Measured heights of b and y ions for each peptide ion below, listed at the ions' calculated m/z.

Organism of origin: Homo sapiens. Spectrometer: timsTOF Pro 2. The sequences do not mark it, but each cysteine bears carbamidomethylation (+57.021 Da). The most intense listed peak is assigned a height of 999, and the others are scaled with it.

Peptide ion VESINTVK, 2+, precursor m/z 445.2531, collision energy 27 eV
661.388 = 999 = y6
790.430 = 648 = y7
461.272 = 320 = y4
574.356 = 272 = y5
246.181 = 174 = y2
347.229 = 162 = y3
229.118 = 107 = b2
316.150 = 95 = b3
644.325 = 43 = b6

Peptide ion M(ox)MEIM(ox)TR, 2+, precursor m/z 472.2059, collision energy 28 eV
665.329 = 999 = y5
536.286 = 802 = y4
796.369 = 538 = y6
408.126 = 410 = b3
279.083 = 401 = b2
276.167 = 299 = y2
423.202 = 94 = y3

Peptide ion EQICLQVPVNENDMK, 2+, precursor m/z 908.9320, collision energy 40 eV
258.108 = 999 = b2
772.366 = 539 = b6
946.430 = 441 = y8
278.153 = 324 = y2
644.307 = 298 = b5
849.377 = 227 = y7
507.223 = 214 = y4
531.223 = 175 = b4
871.434 = 175 = b7
636.266 = 169 = y5
1173.557 = 149 = y10
1045.498 = 97 = y9
750.309 = 91 = y6
968.487 = 71 = b8
1286.641 = 71 = y11
371.193 = 65 = b3

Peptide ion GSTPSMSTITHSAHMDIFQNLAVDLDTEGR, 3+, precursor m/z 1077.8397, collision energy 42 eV
877.895 = 999 = b17++
1072.480 = 977 = b20++
462.231 = 932 = y4
648.266 = 866 = b7
821.353 = 866 = b16++
577.258 = 733 = y5
1129.022 = 733 = b21++
246.108 = 710 = b3
1185.561 = 710 = y21++
690.342 = 666 = y6
1164.541 = 666 = b22++
805.369 = 599 = y7
904.437 = 533 = y8
232.140 = 511 = y2
1088.558 = 488 = y10
975.474 = 244 = y9
795.910 = 222 = y14++